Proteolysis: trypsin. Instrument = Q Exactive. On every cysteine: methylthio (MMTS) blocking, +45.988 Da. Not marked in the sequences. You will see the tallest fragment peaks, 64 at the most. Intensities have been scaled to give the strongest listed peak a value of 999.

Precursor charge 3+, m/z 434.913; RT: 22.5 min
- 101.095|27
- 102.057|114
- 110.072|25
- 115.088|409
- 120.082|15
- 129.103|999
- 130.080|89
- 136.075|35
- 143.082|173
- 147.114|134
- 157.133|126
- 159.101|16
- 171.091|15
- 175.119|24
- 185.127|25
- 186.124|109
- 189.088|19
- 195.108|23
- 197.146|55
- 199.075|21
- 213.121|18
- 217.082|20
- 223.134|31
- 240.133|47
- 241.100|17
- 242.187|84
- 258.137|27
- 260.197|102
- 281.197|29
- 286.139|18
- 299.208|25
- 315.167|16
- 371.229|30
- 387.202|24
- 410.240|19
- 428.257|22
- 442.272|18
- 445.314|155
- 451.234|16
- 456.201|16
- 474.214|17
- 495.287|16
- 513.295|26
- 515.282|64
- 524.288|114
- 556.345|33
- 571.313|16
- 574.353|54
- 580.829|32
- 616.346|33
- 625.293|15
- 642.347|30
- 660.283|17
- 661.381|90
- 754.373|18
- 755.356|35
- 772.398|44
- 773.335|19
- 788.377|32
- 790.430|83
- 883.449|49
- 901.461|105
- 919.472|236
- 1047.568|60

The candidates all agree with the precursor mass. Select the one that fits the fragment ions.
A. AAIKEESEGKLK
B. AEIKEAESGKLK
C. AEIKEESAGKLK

Option: A; peptide: AAIKEESEGKLK. The counts of b and y ions that match are 13 for A, 9 for B and 7 for C.

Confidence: secure, 99%
Assignments: y1 at 147.11, y2 at 260.20, y4 at 445.31, y5 at 574.35, y6 at 661.38, y7 at 790.43, y8 at 919.47, y9 at 1047.57, y9²⁺ at 524.29, y10²⁺ at 580.83, y11²⁺ at 616.35, b2 at 143.08, b6 at 642.35, y1-H2O at 129.10, y2-H2O at 242.19, y5-H2O at 556.35, y7-NH3²⁺ at 387.20, y8-H2O at 901.46, y8-H2O²⁺ at 451.23, y9-H2O²⁺ at 515.28, b5-H2O at 495.29, a2 at 115.09, internal AI-CO at 157.13, internal AI at 185.13, internal GK at 186.12, internal ES-CO at 189.09, internal ES at 217.08, internal GKL at 299.21, internal EGK at 315.17, internal IKE at 371.23